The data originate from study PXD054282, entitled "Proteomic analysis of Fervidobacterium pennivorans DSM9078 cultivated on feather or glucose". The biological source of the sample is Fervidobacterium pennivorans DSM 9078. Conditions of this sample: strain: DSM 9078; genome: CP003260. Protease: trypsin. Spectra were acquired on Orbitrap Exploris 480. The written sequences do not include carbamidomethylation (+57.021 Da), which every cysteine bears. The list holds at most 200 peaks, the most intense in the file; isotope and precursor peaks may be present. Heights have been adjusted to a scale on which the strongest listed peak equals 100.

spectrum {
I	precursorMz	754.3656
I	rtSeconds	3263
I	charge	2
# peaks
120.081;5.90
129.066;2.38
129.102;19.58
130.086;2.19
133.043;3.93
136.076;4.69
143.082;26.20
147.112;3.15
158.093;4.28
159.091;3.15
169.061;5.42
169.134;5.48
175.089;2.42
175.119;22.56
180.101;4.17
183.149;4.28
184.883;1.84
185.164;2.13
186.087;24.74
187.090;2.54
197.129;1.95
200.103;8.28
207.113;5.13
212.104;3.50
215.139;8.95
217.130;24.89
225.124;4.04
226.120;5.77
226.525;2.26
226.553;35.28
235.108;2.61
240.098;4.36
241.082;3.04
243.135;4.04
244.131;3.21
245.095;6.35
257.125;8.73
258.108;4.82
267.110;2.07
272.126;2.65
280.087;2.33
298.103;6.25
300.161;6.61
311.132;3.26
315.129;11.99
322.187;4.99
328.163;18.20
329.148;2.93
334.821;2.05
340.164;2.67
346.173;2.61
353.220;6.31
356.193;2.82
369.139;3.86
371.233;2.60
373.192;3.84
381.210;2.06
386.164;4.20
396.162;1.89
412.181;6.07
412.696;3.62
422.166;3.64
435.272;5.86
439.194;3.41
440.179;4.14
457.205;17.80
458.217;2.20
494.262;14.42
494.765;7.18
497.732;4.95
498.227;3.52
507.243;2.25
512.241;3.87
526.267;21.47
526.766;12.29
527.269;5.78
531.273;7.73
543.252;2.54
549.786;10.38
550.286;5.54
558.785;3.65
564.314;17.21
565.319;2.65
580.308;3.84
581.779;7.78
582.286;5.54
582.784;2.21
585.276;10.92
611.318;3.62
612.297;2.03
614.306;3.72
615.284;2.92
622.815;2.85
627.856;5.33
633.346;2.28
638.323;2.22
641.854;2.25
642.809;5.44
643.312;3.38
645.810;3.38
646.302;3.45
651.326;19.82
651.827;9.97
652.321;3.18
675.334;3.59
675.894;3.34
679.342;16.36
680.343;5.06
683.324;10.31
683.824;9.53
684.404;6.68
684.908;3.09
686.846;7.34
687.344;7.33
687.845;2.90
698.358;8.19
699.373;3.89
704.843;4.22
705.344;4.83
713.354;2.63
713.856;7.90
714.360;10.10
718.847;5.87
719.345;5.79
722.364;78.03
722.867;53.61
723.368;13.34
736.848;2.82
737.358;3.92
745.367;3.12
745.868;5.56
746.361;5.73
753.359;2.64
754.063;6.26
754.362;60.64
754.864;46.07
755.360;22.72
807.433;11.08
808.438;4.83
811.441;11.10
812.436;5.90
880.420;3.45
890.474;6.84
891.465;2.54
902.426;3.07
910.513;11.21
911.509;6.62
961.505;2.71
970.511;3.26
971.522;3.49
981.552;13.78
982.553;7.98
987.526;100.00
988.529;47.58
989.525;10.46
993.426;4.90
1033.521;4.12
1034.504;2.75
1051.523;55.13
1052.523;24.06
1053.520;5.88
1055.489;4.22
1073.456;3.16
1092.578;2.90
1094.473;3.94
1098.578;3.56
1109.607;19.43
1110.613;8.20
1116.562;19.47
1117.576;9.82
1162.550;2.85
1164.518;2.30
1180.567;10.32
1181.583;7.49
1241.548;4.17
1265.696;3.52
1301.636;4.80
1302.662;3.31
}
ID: AAGQEPM(ox)KDEIFR
Confidence: 98%
Formula: C64H102N18O22S; Calculated monoisotopic mass: 1506.7137 Da; Mass error: +2.0 ppm; Bond coverage: 11 of 12; Organism: Fervidobacterium pennivorans; Precursor neutral mass: 1506.717 Da
Peak assignments:
  175.119 y1
  322.187 y2
  435.272 y3
  564.314 y4
  679.342 y5
  807.433 y6
  1051.523 y8
  526.267 y8^2
  1180.567 y9
  683.324 y11^2
  718.847 y12^2
  143.082 b2
  200.103 b3
  328.163 b4
  457.205 b5
  1073.456 b10
  158.093 y1-NH3
  890.474 y7-CH4SO
  987.526 y8-CH4SO
  1033.521 y8-H2O
  1034.504 y8-NH3
  1116.562 y9-CH4SO
  1162.550 y9-H2O
  581.779 y9-H2O^2
  645.810 y10-H2O^2
  646.302 y10-NH3^2
  651.326 y11-CH4SO^2
  686.846 y12-CH4SO^2
  311.132 b4-NH3
  439.194 b5-H2O
  440.179 b5-NH3
  880.420 b9-CH4SO
  722.364 parent-CH4SO^2
  754.362 parent^2
  257.125 int AGQ
  315.129 int GQE
  373.192 int PM(ox)K
  386.164 int AGQE
  412.181 int GQEP
  120.081 Imm-F
  526.766 y8^2+i
  527.269 y8^2+2i
  565.319 y4+i
  582.286 y9-H2O^2+i
  582.784 y9-H2O^2+2i
  651.827 y11-CH4SO^2+i
  680.343 y5+i
  683.824 y11^2+i
  687.344 y12-CH4SO^2+i
  687.845 y12-CH4SO^2+2i
  719.345 y12^2+i
  722.867 parent-CH4SO^2+i
  723.368 parent-CH4SO^2+2i
  754.864 parent^2+i
  755.360 parent^2+2i
  808.438 y6+i
  988.529 y8-CH4SO+i
  989.525 y8-CH4SO+2i
  1052.523 y8+i
  1053.520 y8+2i